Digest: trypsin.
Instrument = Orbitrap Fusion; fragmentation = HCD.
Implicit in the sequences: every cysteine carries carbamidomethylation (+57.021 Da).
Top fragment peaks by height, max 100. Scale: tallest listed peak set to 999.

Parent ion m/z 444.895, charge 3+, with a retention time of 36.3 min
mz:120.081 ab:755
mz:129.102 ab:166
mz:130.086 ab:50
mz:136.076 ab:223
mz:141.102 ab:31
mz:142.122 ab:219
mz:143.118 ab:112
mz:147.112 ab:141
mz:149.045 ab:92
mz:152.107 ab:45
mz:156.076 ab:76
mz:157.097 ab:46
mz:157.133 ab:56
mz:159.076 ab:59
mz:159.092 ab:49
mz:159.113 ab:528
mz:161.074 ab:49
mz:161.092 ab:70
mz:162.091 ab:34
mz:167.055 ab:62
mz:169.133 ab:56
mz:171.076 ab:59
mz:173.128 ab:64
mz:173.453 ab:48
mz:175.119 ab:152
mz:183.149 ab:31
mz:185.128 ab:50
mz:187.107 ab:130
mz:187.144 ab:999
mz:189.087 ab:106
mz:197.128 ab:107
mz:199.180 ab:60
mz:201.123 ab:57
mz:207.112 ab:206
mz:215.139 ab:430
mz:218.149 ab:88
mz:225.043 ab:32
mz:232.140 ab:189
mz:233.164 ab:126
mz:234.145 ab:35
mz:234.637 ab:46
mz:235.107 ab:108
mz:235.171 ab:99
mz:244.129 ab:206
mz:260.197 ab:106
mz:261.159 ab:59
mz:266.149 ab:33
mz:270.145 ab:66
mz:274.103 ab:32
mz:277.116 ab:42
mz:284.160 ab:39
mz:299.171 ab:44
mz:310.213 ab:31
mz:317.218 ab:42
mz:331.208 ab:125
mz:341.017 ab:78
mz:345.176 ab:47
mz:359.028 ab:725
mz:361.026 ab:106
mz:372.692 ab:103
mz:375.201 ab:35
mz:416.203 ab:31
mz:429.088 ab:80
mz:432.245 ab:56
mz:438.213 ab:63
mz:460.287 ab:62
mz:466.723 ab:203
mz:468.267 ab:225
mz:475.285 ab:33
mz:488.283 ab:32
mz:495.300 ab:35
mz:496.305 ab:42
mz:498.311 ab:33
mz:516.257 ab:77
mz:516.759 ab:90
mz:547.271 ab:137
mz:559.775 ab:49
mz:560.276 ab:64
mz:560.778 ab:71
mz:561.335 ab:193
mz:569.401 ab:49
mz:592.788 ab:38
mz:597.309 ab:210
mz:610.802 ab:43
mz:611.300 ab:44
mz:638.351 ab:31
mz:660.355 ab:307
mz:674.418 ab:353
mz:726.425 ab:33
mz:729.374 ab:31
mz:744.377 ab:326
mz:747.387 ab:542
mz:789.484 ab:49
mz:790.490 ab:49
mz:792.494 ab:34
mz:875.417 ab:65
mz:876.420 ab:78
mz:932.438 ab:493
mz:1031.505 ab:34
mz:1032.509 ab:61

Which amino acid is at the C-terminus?
Arginine (R)

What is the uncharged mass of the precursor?
Take the m/z, subtract 1.00728, multiply what remains by 3, and you get 1331.663 Da.

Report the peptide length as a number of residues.
It contains 12 residues.

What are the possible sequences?
ITSVGMFEHVGR - 0.99

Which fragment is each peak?
a2 187.14, Imm-F 120.08, y8 932.44, b2 215.14, y6 744.38, y4 468.27, y5 597.31, SVG internal 244.13, y8^2 466.72, y2 232.14, y1 175.12, y3 331.21, b2-H2O 197.13, y6^2 372.69, y9^2 isotope 516.76, y9^2 516.26, y10^2 2nd isotope 560.78, y7 875.42, y10^2 isotope 560.28, y7^2 438.21, y10^2 559.78, TSVG internal 345.18, y4^2 234.64, b3-H2O 284.16, y9 1031.51

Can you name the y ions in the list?
y1, y2, y3, y4, y5, y6, y7, y8, y9 and y10.

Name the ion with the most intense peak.
m/z 187.144 is identified as a2, representing the first 2 residues (IT), charge 1+, minus CO.